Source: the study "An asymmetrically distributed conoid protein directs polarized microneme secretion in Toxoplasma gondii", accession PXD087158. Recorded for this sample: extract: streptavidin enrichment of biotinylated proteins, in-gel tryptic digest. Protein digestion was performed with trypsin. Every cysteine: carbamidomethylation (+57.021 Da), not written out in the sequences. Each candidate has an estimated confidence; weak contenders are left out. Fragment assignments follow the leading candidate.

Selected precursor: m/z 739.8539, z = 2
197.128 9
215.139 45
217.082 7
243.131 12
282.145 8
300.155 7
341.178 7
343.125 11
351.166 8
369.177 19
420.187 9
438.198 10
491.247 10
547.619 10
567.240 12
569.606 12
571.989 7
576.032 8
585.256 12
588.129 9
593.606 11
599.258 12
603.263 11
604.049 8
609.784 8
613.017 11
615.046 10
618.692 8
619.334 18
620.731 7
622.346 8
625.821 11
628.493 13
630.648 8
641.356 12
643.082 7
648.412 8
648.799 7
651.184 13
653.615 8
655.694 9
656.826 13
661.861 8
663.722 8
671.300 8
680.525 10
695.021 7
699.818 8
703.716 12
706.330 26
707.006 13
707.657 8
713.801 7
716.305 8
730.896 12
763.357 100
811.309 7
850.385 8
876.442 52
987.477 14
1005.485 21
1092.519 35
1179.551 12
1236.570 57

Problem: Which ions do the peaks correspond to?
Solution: 491.247 (y5); 706.330 (y8); 763.357 (y9); 876.442 (y10); 1005.485 (y11); 1092.519 (y12); 1179.551 (y13); 1236.570 (y14); 243.131 (b2); 300.155 (b3); 603.263 (b6); 987.477 (y11-H2O); 609.784 (y14-H2O 2+); 282.145 (b3-H2O); 369.177 (b4-H2O); 585.256 (b6-H2O); 215.139 (a2); 217.082 (internal-SE)

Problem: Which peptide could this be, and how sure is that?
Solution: EIGSSELGSGASDAAK
Match probability: 99%
Alternatives: none found

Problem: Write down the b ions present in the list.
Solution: b2, b3 and b6.

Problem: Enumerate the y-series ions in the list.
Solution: y5, y8, y9, y10, y11, y12, y13 and y14.